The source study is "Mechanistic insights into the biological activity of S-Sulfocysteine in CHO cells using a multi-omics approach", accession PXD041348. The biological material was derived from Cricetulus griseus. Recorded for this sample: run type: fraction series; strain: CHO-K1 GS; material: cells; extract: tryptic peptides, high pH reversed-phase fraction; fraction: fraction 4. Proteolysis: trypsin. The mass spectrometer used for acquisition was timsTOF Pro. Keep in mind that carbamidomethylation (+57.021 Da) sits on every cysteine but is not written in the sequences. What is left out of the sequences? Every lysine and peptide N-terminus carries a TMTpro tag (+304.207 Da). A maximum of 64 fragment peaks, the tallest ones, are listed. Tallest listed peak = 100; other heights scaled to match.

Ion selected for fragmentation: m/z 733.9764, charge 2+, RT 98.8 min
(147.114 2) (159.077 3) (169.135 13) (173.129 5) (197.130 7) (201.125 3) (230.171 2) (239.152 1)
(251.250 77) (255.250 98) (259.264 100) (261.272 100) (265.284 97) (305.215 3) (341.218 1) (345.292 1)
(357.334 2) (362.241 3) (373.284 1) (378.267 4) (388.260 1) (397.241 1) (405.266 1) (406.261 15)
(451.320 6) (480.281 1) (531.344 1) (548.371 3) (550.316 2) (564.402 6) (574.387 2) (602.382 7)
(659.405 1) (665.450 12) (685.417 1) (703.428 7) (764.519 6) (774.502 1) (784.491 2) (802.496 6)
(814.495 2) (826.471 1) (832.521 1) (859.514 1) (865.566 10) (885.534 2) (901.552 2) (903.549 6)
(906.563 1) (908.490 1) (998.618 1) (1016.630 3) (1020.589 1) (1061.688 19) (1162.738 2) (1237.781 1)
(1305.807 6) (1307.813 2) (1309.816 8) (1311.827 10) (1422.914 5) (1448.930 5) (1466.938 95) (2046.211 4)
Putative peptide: TPVTVTLK [0.90]
PTMs: only the fixed ones
Theoretical neutral mass: 1465.9365 Da
Mass error: +1.2 ppm
Explained intensity: 27%
Bond coverage: 6 of 7
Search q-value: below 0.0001
Precursor neutral mass: 1465.938 Da
Order taken from the database: P2-V3
Peaks accounted for:
(147.114 2) [?] (159.077 3) [?] (169.135 13) [?] (173.129 5) [?] (197.130 7) [?] (201.125 3) [?] (230.171 2) [?] (239.152 1) [?]
(251.250 77) [?] (255.250 98) [?] (259.264 100) [?] (261.272 100) [?] (265.284 97) [?] (305.215 3) [tag ion] (341.218 1) [?] (345.292 1) [?]
(357.334 2) [?] (362.241 3) [?] (373.284 1) [?] (378.267 4) [a1] (388.260 1) [?] (397.241 1) [?] (405.266 1) [?] (406.261 15) [b1]
(451.320 6) [y1] (480.281 1) [?] (531.344 1) [y7^2] (548.371 3) [?] (550.316 2) [?] (564.402 6) [y2] (574.387 2) [a3] (602.382 7) [b3]
(659.405 1) [?] (665.450 12) [y3] (685.417 1) [b4-H2O] (703.428 7) [b4] (764.519 6) [y4] (774.502 1) [a5] (784.491 2) [b5-H2O] (802.496 6) [b5]
(814.495 2) [?] (826.471 1) [?] (832.521 1) [?] (859.514 1) [?] (865.566 10) [y5] (885.534 2) [b6-H2O] (901.552 2) [?] (903.549 6) [b6]
(906.563 1) [?] (908.490 1) [?] (998.618 1) [b7-H2O] (1016.630 3) [b7] (1020.589 1) [?] (1061.688 19) [y7] (1162.738 2) [?] (1237.781 1) [?]
(1305.807 6) [?] (1307.813 2) [?] (1309.816 8) [?] (1311.827 10) [?] (1422.914 5) [?] (1448.930 5) [?] (1466.938 95) [parent] (2046.211 4) [?]